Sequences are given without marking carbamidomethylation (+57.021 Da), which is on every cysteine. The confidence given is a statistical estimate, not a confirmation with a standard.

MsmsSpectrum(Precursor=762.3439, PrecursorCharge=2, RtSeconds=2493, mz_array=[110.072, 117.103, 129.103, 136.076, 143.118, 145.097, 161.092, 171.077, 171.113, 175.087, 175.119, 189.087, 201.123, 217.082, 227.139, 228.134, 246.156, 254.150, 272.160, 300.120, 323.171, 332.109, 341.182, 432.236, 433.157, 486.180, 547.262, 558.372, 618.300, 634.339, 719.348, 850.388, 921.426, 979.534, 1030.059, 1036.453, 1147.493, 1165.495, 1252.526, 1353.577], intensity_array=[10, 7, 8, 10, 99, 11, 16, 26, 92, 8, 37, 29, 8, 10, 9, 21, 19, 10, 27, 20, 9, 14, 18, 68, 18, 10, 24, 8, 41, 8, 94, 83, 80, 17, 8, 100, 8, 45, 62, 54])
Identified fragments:
mz,ion
143.118,a2
161.092,int(TS-CO)
171.077,int(TS-H2O)
171.113,b2
175.119,y1
189.087,int(TS)
201.123,int(VT)
217.082,int(SE)
246.156,y2
254.150,b3-H2O
272.160,b3
332.109,int(SED)
341.182,b4-H2O
432.236,y3
433.157,int(TSED)
547.262,y4
618.300,y5
719.348,y6
850.388,y7
921.426,y8
1036.453,y9
1147.493,y10-H2O
1165.495,y10
1252.526,y11
1353.577,y12
Peptide call: AVTSEDAMTADWAR (confident)
PTMs: none; Calculated mass: 1522.6722 Da; Mass error: +0.7 ppm; Intensity explained: 87%; Bonds covered: 12 of 13; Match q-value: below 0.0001; Species: Frankia alni; Precursor neutral mass: 1522.673 Da; Order taken from the database: A1-V2

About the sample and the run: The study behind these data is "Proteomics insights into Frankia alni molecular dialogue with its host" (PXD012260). Sampled organism(s): Frankia alni ACN14a. Sample details: strain: ACN14a. Digestion: trypsin. Acquired on Q Exactive.